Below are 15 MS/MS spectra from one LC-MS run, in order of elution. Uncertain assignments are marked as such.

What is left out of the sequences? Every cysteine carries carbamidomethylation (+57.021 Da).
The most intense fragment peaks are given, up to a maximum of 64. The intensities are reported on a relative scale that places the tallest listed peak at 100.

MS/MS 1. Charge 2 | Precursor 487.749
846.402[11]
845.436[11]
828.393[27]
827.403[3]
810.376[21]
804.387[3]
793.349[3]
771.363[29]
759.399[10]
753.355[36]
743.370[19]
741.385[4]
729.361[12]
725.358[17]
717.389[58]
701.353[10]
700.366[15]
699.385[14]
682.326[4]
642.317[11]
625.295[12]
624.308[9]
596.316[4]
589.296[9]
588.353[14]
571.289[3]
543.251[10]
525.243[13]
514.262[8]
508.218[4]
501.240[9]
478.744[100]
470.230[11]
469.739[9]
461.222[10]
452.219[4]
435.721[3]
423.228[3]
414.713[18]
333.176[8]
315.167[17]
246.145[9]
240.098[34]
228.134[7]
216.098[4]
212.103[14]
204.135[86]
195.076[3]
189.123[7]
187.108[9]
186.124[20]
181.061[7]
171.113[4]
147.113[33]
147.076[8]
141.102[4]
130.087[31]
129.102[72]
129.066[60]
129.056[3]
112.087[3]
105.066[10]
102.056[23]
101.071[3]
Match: (+42.01)-SQERVEGK [probable, 90%]
Calculated mass: 973.4829 Da; Bond coverage: 7 of 7; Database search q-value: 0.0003; Taxon: Homo sapiens
Annotation:
y1	147.11
y2	204.14
y3	333.18
y5	588.35
y6	717.39
y7++	423.23
b4	543.25
b5	642.32
b6	771.36
b7	828.39
y1-H2O	129.10
y1-NH3	130.09
y2-H2O	186.12
y2-NH3	187.11
y3-H2O	315.17
y6-H2O	699.39
y6-NH3	700.37
y7-NH3++	414.71
b2-H2O	240.10
b4-H2O	525.24
b5-H2O	624.31
b5-NH3	625.30
b6-H2O	753.36
b7-H2O	810.38
a1	102.06
a6	743.37
prec-H2O++	478.74
int ERVE	514.26
imm Q	101.07
imm R-NH3	112.09

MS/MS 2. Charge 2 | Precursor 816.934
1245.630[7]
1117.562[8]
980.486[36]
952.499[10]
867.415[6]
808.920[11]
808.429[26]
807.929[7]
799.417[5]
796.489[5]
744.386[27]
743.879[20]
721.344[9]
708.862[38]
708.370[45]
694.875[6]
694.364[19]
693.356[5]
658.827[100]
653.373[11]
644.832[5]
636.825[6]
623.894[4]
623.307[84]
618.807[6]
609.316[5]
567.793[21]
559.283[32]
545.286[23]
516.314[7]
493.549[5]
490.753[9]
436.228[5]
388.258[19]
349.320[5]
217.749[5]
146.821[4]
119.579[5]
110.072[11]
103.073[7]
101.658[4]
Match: (+26.02)-RGSNTTSHLHQAVAK [possible, 40%]
Annotation:
y4	388.26
y5	516.31
y6	653.37
b8	867.42
b9	980.49
b9++	490.75
b10	1117.56
b10++	559.28
b11	1245.63
b11++	623.31
b12++	658.83
b13++	708.37
b14++	743.88
y12-H2O++	644.83
a9	952.50
prec-H2O++	807.93
prec-NH3++	808.43
imm H	110.07
b14++ isotope	744.39

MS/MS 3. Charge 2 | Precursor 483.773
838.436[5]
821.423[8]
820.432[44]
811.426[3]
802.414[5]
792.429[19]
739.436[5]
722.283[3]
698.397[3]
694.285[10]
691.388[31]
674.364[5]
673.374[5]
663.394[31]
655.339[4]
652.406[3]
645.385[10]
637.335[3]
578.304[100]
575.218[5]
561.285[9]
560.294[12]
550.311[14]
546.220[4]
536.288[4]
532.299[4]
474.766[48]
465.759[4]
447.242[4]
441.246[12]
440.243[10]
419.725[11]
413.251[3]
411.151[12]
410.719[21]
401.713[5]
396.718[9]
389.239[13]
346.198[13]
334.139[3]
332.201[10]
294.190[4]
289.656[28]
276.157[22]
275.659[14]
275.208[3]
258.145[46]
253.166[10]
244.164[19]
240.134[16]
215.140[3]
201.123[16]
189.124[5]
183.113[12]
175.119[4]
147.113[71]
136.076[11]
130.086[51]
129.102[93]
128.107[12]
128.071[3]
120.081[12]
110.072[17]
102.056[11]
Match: (+42.01)-IREHLEK [likely, 75%]
Annotation:
y1	147.11
y2	276.16
y3	389.24
y5	655.34
b3	441.25
b4	578.30
b4++	289.66
b5	691.39
b5++	346.20
b6	820.43
b6++	410.72
y1-H2O	129.10
y1-NH3	130.09
y2-H2O	258.15
y5-H2O	637.34
b2-H2O	294.19
b4-H2O	560.29
b5-H2O	673.37
b5-NH3	674.36
b6-H2O	802.41
b6-H2O++	401.71
a1	128.11
a3	413.25
a4	550.31
a5	663.39
prec-H2O++	474.77
imm E	102.06
imm H	110.07

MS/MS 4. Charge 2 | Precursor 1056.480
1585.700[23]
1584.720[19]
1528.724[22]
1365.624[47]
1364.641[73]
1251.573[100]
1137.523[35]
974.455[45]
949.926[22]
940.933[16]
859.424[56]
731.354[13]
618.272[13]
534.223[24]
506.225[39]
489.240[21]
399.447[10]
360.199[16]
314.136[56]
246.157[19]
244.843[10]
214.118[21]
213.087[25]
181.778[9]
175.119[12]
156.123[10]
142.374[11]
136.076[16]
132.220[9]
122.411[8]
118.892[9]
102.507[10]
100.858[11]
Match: unidentified

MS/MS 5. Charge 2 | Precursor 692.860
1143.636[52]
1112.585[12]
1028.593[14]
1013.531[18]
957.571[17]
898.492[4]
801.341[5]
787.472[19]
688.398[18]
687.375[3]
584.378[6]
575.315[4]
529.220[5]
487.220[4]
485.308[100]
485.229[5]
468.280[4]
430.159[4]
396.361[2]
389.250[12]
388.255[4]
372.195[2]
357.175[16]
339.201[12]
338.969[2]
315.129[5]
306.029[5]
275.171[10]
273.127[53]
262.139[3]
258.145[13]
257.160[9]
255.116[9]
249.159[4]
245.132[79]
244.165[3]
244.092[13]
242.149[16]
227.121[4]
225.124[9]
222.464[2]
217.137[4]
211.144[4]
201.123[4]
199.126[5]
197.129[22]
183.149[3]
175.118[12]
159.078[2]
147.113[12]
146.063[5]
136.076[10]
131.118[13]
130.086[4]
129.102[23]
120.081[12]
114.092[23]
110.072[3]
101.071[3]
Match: (+42.01)-VMVDANEVPIQK [probable, 85%]
Calculated mass: 1383.7068 Da; Bond coverage: 8 of 11; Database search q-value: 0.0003; Taxon: Homo sapiens
Annotation:
y1	147.11
y2	275.17
y3	388.26
y4	485.31
y5	584.38
y8	898.49
y9	1013.53
y10	1112.59
b2	273.13
b3	372.20
b4	487.22
b7	801.34
y1-H2O	129.10
y1-NH3	130.09
y2-H2O	257.16
y2-NH3	258.15
y4-NH3	468.28
b2-H2O	255.12
a1	114.09
a2	245.13
int PI-CO	183.15
int VP	197.13
int PI	211.14
int IQ	242.15
int NE	244.09
int ANE	315.13
int PIQ	339.20
int DANE	430.16
imm Q	101.07

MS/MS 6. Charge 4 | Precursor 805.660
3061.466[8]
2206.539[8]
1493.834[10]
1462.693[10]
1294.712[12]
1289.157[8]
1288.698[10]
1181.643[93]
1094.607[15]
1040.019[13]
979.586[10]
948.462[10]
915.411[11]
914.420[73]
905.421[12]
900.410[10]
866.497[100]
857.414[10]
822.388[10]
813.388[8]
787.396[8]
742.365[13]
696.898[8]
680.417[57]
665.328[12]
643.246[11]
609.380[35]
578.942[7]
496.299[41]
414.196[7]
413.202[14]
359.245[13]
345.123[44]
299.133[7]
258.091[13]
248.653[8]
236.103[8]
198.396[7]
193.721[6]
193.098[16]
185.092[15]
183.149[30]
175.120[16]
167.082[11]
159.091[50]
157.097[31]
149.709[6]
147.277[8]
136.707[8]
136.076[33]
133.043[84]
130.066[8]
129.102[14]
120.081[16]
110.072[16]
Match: SPCPSNPITRPAYQGSNPISDIWAIHALR via the M+1 peak [confident, 98%]
Calculated mass: 3217.6091 Da; Bond coverage: 15 of 28; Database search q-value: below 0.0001; Taxon: Homo sapiens
Annotation:
y1	175.12
y3	359.25
y4	496.30
y4++	248.65
y5	609.38
y6	680.42
y7	866.50
y8	979.59
y9	1094.61
y10	1181.64
y11	1294.71
y23++	1288.70
b2	185.09
b3	345.12
b6	643.25
b16++	857.41
b17++	914.42
b2-H2O	167.08
b17-H2O++	905.42
a2	157.10
int PC	258.09
int PSN	299.13
int PISD	413.20
imm H	110.07
imm C(cam)	133.04
imm Y	136.08
imm W	159.09

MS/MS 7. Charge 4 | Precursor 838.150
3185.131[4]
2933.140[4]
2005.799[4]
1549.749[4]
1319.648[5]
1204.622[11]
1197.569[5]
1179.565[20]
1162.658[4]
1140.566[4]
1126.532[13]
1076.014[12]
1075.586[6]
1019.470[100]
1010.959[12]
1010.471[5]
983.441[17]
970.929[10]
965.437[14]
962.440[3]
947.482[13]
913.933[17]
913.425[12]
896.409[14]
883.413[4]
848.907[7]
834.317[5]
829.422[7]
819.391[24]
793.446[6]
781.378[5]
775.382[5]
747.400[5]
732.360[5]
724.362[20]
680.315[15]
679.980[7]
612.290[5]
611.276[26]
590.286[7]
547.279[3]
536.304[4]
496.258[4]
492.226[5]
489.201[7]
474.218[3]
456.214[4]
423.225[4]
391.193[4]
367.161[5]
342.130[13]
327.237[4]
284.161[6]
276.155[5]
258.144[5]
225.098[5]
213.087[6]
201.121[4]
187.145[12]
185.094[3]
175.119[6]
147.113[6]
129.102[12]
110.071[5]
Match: HSTGIDIGDSLTIPDEFTEDEKKSGQWWR via the M+2 peak [confident, 99%]
Calculated mass: 3346.5742 Da; Bond coverage: 22 of 28; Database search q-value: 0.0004; Taxon: Homo sapiens
Annotation:
y1	175.12
y3	547.28
y5	732.36
y6	819.39
y7	947.48
y8	1075.59
y9	1204.62
y10	1319.65
y12	1549.75
y12++	775.38
y13++	848.91
y14++	913.43
y15++	970.93
y16++	1019.47
y16+++	679.98
y17++	1076.01
y18++	1126.53
b2	225.10
b5	496.26
b6	611.28
b7	724.36
b8	781.38
b8++	391.19
b9	896.41
b10	983.44
b10++	492.23
b12	1197.57
y15-NH3++	962.44
y16-H2O++	1010.47
y16-NH3++	1010.96
b10-H2O	965.44
b12-H2O	1179.57
b12-H2O++	590.29
int PD-CO	185.09
int SL	201.12
int PD	213.09
int EK	258.14
int PDE	342.13
int PDEF	489.20
imm H	110.07
y16+++ isotope	680.32
y14++ isotope	913.93

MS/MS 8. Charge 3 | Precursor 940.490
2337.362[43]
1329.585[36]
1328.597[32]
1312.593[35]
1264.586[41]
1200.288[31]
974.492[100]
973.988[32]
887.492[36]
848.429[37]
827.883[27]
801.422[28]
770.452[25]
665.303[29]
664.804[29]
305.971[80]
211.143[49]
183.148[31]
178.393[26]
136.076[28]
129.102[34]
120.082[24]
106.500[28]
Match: KAGWTIITPPTPIIPDDHPLWM(+15.99)SSK via the M+2 peak [unlikely, 25%]; alternatively KAGWTIITPPTPIIP(+15.99)DDHPLWMSSK via the M+2 peak [unlikely, 25%]; alternatively KAGWTIITPPTPIIPDDH(+15.99)PLWMSSK via the M+2 peak [unlikely, 5%]
Annotation for the first candidate:
y11	1328.60
y11++	664.80
y17++	973.99
b7	770.45
y1-H2O	129.10
y11++ isotope	665.30
y17++ isotope	974.49

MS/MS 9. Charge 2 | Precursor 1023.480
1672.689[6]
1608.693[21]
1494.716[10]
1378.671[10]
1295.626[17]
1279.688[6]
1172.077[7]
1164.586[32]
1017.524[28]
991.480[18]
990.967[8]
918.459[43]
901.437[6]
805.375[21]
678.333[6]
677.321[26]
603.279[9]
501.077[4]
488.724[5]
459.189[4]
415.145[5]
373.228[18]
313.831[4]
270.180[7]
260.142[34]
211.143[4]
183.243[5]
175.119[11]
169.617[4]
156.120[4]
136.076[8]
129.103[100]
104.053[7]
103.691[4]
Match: MKIDDM(+15.99)MFVLQGQWMR via the M+1 peak [probable, 90%]; alternatively MKIDDMM(+15.99)FVLQGQWMR via the M+1 peak [unlikely, 10%]
Calculated mass: 2043.9403 Da; Bond coverage: 10 of 15; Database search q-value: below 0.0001; Taxon: Homo sapiens
Annotation for the first candidate:
y1	175.12
y5	677.32
y6	805.38
y7	918.46
y8	1017.52
y9	1164.59
y10	1295.63
b2	260.14
b3	373.23
b5	603.28
y7-NH3	901.44
y11-CH4SO	1378.67
imm M	104.05

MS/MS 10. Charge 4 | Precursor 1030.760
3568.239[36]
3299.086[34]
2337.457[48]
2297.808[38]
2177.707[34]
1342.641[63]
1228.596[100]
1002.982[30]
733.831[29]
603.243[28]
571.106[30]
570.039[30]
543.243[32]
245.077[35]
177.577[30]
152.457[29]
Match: EDLNASGLTGSIVGHVGDGNFHCILLVNPDDAEELGRVK via the M+2 peak [unlikely, 35%]; alternatively EDLNASGLTGSIVGHVGDGN(+0.98)FHCILLVNPDDAEELGRVK via the M+1 peak [unlikely, 20%]
Annotation for the first candidate:
y11	1228.60
y12	1342.64
b2	245.08
b5	543.24

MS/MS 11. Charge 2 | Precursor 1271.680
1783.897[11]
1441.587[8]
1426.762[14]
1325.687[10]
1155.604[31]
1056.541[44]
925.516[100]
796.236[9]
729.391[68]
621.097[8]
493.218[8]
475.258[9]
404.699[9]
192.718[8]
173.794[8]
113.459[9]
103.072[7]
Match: LVTIM(+15.99)LANNETGIVMPVPEISQR via the M+1 peak [probable, 90%]
Calculated mass: 2540.3342 Da; Bond coverage: 6 of 22; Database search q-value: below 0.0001; Taxon: Homo sapiens
Annotation:
y6	729.39
y8	925.52
y9	1056.54
y10	1155.60
y13	1426.76
y16	1783.90
int TIM(+15.99)L	475.26

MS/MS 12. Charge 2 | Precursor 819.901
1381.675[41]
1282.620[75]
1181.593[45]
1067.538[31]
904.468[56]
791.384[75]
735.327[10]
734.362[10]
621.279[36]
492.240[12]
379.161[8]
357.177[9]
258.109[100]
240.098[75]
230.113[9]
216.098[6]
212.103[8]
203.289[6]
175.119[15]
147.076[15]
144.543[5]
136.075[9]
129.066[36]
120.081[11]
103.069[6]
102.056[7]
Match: (+42.01)-SQVTNYLGIEWMR [probable, 85%]
Calculated mass: 1637.7872 Da; Bond coverage: 10 of 12; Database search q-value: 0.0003; Taxon: Homo sapiens
Annotation:
y1	175.12
y3	492.24
y4	621.28
y5	734.36
y6	791.38
y7	904.47
y8	1067.54
y9	1181.59
y10	1282.62
y11	1381.68
b2	258.11
b3	357.18
b6	735.33
b2-H2O	240.10
a1	102.06
a2	230.11
int TN	216.10
int TNY	379.16
imm Y	136.08

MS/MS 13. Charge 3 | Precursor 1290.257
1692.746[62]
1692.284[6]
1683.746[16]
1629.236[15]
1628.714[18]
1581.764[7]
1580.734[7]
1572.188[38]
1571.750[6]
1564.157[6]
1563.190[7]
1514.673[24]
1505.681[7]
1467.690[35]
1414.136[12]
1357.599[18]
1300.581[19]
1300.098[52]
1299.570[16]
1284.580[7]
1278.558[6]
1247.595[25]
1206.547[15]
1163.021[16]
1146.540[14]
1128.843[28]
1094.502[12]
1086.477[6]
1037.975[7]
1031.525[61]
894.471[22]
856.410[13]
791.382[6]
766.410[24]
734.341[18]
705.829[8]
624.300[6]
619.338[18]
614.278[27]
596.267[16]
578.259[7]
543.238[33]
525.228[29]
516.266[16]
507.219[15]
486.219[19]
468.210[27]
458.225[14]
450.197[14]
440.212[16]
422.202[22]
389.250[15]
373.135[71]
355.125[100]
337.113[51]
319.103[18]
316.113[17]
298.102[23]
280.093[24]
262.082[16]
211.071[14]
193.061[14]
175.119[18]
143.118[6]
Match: (+42.01)-EGSGIGAIDSNLDWSHNFTNMLGYTDHQFTELTR [probable, 90%]
Calculated mass: 3867.7435 Da; Bond coverage: 20 of 33; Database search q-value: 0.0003; Taxon: Homo sapiens
Annotation:
y1	175.12
y3	389.25
y5	619.34
y6	766.41
y7	894.47
y8	1031.53
y8++	516.27
y9	1146.54
y10	1247.60
y10++	624.30
y11++	705.83
y12	1467.69
y12++	734.34
y14++	856.41
y18++	1094.50
y19++	1163.02
y20++	1206.55
y21++	1299.57
y29++	1692.28
b3	316.11
b4	373.14
b5	486.22
b6	543.24
b7	614.28
y25-NH3++	1505.68
y26-NH3++	1563.19
y29-NH3++	1683.75
b2-H2O	211.07
b3-H2O	298.10
b4-H2O	355.13
b5-H2O	468.21
b6-H2O	525.23
b7-H2O	596.27
a5	458.23
prec-NH3+++	1284.58

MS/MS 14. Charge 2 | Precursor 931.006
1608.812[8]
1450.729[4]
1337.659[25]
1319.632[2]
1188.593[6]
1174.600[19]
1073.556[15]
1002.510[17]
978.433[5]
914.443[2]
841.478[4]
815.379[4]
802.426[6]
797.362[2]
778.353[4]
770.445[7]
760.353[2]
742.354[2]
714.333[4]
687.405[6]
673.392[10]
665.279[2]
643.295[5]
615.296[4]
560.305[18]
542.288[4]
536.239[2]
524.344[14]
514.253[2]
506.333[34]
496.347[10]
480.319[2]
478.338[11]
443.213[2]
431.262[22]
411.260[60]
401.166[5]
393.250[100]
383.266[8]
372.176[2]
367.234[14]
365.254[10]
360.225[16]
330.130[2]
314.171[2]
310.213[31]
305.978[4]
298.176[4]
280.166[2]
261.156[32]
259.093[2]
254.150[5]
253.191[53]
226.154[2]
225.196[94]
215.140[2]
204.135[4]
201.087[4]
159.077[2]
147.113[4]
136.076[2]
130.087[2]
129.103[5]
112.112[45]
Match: (+26.02)-LLGTIYTAAEEIEAVGGK [probable, 90%]
Calculated mass: 1859.9880 Da; Bond coverage: 15 of 17; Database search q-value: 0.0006; Taxon: Homo sapiens
Annotation:
y1	147.11
y2	204.14
y3	261.16
y4	360.23
y5	431.26
y6	560.31
y7	673.39
y8	802.43
y10	1002.51
y11	1073.56
y12	1174.60
y13	1337.66
y14	1450.73
y16	1608.81
b2	253.19
b3	310.21
b4	411.26
b5	524.34
b6	687.41
y1-H2O	129.10
y1-NH3	130.09
y6-H2O	542.29
y9-NH3	914.44
y13-H2O	1319.63
b4-H2O	393.25
b5-H2O	506.33
b7-H2O	770.45
b8-H2O	841.48
a1	112.11
a2	225.20
a4	383.27
a5	496.35
int GT	159.08
int AE	201.09
int TI	215.14
int EE	259.09
int IEA	314.17
int AEE	330.13
int EEI	372.18
int AAEE	401.17
int AEEI	443.21
imm Y	136.08

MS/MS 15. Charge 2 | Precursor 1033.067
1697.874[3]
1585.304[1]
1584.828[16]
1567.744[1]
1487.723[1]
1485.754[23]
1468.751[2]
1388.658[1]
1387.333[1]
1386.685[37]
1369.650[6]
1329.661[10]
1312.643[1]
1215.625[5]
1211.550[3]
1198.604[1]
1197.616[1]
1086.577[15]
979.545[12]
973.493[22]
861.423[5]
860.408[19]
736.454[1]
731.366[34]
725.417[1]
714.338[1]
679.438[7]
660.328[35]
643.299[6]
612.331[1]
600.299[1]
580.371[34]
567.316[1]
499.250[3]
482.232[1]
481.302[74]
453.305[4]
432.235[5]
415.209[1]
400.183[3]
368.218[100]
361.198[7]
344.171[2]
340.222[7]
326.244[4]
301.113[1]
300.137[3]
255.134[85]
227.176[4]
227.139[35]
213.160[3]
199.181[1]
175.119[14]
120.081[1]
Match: (+26.02)-DILIVVGNEIIEAPMAWR [probable, 90%]
Calculated mass: 2064.1078 Da; Bond coverage: 15 of 17; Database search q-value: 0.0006; Taxon: Homo sapiens
Annotation:
y1	175.12
y2	361.20
y3	432.24
y5	660.33
y6	731.37
y7	860.41
y8	973.49
y9	1086.58
y10	1215.63
y11	1329.66
y12	1386.69
y13	1485.75
y14	1584.83
b2	255.13
b3	368.22
b4	481.30
b5	580.37
b6	679.44
b7	736.45
b9	979.55
y2-NH3	344.17
y3-NH3	415.21
y5-NH3	643.30
y6-NH3	714.34
y10-H2O	1197.62
y11-NH3	1312.64
y12-NH3	1369.65
a2	227.14
a3	340.22
a4	453.31
int IL-CO	199.18
int IV	213.16
int IL	227.18
int APM	300.14
int GNE	301.11
int LIV	326.24
int VGNE	400.18

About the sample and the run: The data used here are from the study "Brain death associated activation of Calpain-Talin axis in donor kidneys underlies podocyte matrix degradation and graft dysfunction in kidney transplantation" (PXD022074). The sample was obtained from Homo sapiens. Experimental condition: run type: fraction series; material: kidney cortex biopsy, pooled; fraction: gel slice 14. Peptides were produced with trypsin as the protease. The mass spectrometer was Q Exactive HF.